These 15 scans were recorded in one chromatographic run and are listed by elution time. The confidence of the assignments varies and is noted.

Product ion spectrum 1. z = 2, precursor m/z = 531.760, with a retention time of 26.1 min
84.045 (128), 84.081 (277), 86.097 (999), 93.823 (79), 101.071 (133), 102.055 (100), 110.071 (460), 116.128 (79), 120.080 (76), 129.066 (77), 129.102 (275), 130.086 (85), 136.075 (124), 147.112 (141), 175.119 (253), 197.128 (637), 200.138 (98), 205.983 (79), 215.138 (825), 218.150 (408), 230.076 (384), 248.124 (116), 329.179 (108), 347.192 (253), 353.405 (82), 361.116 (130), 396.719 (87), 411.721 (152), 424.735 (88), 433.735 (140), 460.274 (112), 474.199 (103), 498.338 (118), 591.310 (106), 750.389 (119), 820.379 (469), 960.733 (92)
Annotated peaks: nothing assigned
Suggested sequence: no confident match

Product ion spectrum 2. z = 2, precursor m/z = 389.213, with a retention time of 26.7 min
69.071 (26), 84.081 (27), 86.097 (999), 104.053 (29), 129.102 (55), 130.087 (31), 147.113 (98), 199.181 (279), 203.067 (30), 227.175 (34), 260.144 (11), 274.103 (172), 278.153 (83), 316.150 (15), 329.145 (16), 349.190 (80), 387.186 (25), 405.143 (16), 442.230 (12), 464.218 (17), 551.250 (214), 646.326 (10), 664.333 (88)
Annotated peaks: 147.113: y1 +K; 278.153: y2 +M; 349.190: y3 +A; 464.218: y4 +D; 551.250: y5 +S; 664.333: y6 +I; 227.175: b2 +II; 129.102: y1-H2O; 130.087: y1-NH3; 260.144: y2-H2O; 646.326: y6-H2O; 199.181: a2; 203.067: int(SD); 274.103: int(SDA); 316.150: int(ISD); 387.186: int(ISDA); 405.143: int(SDAM); 84.081: immonium K-NH3; 86.097: immonium L/I; 104.053: immonium M
Suggested sequence: IISDAMK
Certainty: 0.95
Mods: none | Molecular formula: C33H60N8O11S | Matched intensity: 98% | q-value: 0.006 | Order not shown by the fragments: none

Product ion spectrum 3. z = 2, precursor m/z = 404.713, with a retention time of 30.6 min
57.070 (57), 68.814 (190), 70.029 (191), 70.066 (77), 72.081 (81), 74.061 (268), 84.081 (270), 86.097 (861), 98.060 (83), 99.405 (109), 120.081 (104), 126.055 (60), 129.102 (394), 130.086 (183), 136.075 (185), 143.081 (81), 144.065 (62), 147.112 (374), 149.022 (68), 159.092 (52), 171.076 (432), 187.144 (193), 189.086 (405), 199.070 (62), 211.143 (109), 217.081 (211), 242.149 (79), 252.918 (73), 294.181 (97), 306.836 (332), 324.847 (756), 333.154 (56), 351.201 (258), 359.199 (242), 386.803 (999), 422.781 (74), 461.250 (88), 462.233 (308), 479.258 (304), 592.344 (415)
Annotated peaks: 147.112: y1 +K; 294.181: y2 +F; 351.201: y3 +G; 479.258: y4 +Q; 592.344: y5 +L; 217.081: b2 +ES; 129.102: y1-H2O; 130.086: y1-NH3; 461.250: y4-H2O; 462.233: y4-NH3; 199.070: b2-H2O; 189.086: a2; 333.154: int(QGF); 84.081: immonium K-NH3; 86.097: immonium L/I; 120.081: immonium F
Suggested sequence: ESLQGFK
Certainty: 0.95
Mods: none | Molecular formula: C36H57N9O12 | Matched intensity: 47% | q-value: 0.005 | Order not shown by the fragments: E1-S2

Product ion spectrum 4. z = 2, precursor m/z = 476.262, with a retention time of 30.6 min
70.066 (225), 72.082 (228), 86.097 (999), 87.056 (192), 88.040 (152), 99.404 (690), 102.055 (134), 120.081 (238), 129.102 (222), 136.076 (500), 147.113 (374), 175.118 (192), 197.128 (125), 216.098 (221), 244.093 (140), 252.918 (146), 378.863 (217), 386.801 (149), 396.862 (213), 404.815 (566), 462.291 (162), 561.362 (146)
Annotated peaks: nothing assigned
Suggested sequence: no confident match

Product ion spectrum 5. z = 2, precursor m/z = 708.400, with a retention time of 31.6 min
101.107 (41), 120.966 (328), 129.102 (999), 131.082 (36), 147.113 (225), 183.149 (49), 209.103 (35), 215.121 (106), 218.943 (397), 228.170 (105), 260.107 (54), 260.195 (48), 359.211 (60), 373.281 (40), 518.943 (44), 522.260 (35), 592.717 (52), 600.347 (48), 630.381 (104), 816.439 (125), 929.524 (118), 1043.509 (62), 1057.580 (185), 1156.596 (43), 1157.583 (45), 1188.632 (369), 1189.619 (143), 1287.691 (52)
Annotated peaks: nothing assigned
Suggested sequence: unidentified

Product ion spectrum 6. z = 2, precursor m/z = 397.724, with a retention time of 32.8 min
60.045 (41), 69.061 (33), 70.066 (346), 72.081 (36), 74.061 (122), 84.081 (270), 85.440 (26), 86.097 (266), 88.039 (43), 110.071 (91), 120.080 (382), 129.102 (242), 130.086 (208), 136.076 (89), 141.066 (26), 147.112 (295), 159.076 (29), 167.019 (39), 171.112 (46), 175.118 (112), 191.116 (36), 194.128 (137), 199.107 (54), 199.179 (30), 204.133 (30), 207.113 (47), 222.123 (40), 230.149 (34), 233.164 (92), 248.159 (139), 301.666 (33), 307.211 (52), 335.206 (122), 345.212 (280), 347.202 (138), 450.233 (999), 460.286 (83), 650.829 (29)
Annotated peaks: nothing assigned
Suggested sequence: no confident match

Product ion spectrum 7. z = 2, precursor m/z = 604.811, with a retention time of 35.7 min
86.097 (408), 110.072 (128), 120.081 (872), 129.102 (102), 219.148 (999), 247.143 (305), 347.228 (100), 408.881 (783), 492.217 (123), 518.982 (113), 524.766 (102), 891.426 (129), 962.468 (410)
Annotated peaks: 347.228: y3 +SLK; 891.426: y9; 962.468: y10 +A; 247.143: b2 +FV; 129.102: y1-H2O; 219.148: a2; 86.097: immonium L/I; 120.081: immonium F
Suggested sequence: FVASGDVADSLK
Certainty: 0.85
Mods: none | Molecular formula: C53H85N13O19 | Matched intensity: 73% | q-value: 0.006 | Order not shown by the fragments: F1-V2, S4-D9, S10-K12

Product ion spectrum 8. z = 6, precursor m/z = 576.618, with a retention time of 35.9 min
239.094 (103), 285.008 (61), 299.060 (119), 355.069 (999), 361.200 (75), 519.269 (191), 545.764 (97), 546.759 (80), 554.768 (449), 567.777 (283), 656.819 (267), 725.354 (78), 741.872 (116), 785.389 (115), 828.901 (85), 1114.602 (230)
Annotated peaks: nothing assigned
Suggested sequence: no reliable match

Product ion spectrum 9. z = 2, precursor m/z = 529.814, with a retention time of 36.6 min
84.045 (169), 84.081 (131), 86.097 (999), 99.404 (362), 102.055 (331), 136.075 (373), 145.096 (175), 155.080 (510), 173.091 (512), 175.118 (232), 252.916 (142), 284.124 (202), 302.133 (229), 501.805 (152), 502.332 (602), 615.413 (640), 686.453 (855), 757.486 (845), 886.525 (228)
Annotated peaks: 175.118: y1 +R; 757.486: y6; 886.525: y7 +E; 173.091: b2 +TA; 302.133: b3 +E; 155.080: b2-H2O; 284.124: b3-H2O; 145.096: a2; 84.045: immonium E-H2O; 84.081: immonium K-NH3; 86.097: immonium L/I; 102.055: immonium E
Suggested sequence: TAEIEVLKR
Certainty: 0.70

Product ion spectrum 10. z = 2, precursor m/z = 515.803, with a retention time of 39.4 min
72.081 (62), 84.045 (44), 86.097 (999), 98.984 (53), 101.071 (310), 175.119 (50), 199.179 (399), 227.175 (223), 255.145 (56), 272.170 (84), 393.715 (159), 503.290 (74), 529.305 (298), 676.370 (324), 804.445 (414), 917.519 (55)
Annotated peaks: 175.119: y1 +R; 272.170: y2 +P; 529.305: y5 +GTV; 676.370: y6 +F; 804.445: y7 +Q; 917.519: y8 +L; 227.175: b2 +IL; 255.145: y2-NH3; 393.715: y7-H2O(2+); 199.179: a2; 72.081: immonium V; 84.045: immonium Q-NH3; 86.097: immonium L/I; 101.071: immonium Q
Suggested sequence: ILQFGTVPR
Certainty: 0.90
Mods: none | Molecular formula: C48H79N13O12 | Matched intensity: 96% | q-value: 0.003 | Order not shown by the fragments: G5-V7

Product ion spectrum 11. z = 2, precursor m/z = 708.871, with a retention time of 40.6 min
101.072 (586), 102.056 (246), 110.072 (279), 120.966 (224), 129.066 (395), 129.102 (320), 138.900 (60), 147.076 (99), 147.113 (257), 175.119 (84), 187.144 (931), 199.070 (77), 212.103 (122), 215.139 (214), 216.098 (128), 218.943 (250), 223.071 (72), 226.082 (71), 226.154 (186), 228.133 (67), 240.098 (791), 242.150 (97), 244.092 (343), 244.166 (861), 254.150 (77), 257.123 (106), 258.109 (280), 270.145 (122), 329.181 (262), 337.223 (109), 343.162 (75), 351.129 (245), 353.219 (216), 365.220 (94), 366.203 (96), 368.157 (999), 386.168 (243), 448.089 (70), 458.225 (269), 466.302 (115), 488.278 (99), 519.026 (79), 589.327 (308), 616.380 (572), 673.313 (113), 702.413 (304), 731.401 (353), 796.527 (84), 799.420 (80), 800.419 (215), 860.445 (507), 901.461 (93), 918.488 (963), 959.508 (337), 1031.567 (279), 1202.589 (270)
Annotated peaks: 147.113: y1 +K; 488.278: y4 +NQV; 589.327: y5 +T; 702.413: y6 +L; 918.488: y8 +SE; 1031.567: y9 +I; 258.109: b2 +EQ; 386.168: b3 +Q; 129.102: y1-H2O; 901.461: y8-NH3; 240.098: b2-H2O; 368.157: b3-H2O; 102.056: a1; 329.181: int(QIS); 458.225: int(QISE); 101.072: immonium Q
Suggested sequence: EQQISELTNQVK
Certainty: 0.95
Mods: none | Molecular formula: C59H101N17O23 | Matched intensity: 43% | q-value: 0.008 | Order not shown by the fragments: E1-Q2, S5-E6, N9-V11

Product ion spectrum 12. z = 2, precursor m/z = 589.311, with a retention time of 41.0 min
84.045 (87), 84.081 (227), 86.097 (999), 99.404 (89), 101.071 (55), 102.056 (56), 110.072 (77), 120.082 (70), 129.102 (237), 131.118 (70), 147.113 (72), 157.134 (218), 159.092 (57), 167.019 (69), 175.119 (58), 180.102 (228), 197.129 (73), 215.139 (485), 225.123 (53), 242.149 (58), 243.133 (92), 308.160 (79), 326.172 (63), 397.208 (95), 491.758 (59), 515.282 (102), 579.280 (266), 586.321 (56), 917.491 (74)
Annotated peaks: nothing assigned
Suggested sequence: none found

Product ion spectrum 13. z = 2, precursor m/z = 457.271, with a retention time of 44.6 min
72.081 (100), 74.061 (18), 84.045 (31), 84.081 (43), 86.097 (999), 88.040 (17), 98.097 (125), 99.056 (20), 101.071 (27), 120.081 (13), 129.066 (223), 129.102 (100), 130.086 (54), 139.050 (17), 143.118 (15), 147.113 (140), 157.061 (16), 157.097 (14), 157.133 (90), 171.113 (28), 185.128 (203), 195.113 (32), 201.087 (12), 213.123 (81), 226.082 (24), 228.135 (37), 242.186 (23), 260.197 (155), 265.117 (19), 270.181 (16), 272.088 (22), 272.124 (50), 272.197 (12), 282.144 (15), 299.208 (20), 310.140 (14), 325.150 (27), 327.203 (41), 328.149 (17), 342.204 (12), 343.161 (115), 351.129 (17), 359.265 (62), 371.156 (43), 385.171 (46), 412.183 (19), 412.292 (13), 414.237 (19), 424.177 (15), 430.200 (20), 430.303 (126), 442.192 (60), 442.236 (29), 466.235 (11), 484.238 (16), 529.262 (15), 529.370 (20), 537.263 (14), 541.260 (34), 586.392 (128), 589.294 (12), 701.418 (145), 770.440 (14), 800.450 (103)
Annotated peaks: 147.113: y1 +K; 260.197: y2 +L; 430.303: y4 +GL; 171.113: b2 +GI; 484.238: b5 +PES; 541.260: b6 +G; 129.102: y1-H2O; 130.086: y1-NH3; 242.186: y2-H2O; 412.292: y4-H2O; 143.118: a2; 371.156: int(PESG); 84.045: immonium E-H2O; 84.081: immonium K-NH3; 86.097: immonium L/I
Suggested sequence: GIPESGLLK
Certainty: 0.65

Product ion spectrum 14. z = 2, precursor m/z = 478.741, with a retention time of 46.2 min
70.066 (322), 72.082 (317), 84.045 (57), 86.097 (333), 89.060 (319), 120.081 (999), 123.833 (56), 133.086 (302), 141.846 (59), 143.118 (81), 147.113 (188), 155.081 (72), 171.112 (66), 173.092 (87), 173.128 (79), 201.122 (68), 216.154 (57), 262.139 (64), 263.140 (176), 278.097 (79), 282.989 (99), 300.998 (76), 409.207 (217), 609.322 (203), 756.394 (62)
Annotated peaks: 147.113: y1 +K; 262.139: y2 +D; 409.207: y3 +F; 609.322: y5 +SL; 756.394: y6 +F; 173.092: a2; 173.128: int(SL-CO); 201.122: int(SL); 84.045: immonium E-H2O; 86.097: immonium L/I; 120.081: immonium F
Suggested sequence: EAFSLFDK
Certainty: 0.85
Mods: none | Molecular formula: C45H65N9O14 | Matched intensity: 53% | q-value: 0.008 | Order not shown by the fragments: E1-A2, S4-L5

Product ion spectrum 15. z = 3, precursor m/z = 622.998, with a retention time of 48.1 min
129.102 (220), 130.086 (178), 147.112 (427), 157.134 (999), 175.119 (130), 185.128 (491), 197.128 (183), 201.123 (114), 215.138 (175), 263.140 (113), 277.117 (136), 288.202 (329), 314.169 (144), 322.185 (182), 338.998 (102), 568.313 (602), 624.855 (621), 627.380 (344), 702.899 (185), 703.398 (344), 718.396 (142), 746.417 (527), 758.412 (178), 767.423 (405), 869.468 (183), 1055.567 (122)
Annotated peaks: nothing assigned
Suggested sequence: none found

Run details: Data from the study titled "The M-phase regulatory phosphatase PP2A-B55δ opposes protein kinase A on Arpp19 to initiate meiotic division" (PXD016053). Sample from Xenopus laevis. Proteins trypsin-digested overnight, desalted on ZipTip C18; nanoLC (50 cm PepMap C18, 98 min gradient) on Q Exactive Plus, full scan 70,000 resolution, HCD Top20 data-dependent MS/MS. Peptides were generated by digestion with trypsin. Instrument of acquisition: Q Exactive Plus.